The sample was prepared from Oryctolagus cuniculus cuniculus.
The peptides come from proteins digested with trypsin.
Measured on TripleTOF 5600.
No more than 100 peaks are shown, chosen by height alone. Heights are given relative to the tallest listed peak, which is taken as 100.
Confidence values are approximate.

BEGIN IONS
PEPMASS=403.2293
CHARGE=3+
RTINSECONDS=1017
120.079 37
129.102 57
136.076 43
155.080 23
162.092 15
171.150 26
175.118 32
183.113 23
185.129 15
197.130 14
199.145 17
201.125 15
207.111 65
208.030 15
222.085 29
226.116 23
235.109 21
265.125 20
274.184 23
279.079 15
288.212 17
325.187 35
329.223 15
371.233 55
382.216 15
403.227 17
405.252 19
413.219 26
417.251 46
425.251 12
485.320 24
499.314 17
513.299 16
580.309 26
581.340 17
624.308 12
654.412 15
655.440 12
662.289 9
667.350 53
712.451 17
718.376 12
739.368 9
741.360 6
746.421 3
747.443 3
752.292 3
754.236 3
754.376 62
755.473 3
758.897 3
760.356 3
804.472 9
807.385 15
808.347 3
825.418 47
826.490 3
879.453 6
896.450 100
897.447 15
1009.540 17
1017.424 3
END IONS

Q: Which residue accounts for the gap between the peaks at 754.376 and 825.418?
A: Delta = 71.042; match: alanine (A) (residue mass 71.037).

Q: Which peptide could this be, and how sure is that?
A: VVIAASSYGKGR (0.99)

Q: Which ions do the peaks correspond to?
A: imm. Y = 136.076 | a2 = 171.150 | y1 = 175.118 | b2 = 199.145 | p+++ = 403.227 | y8++ = 413.219 | y4 = 417.251 | y5 = 580.309 | y6 = 667.350 | y7 = 754.376 | y8 = 825.418 | y9 = 896.450 | y9 isotope = 897.447 | y10 = 1009.540

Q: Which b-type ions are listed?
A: b2.

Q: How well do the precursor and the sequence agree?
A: The computed m/z is 403.2313; the error is therefore -5.0 ppm.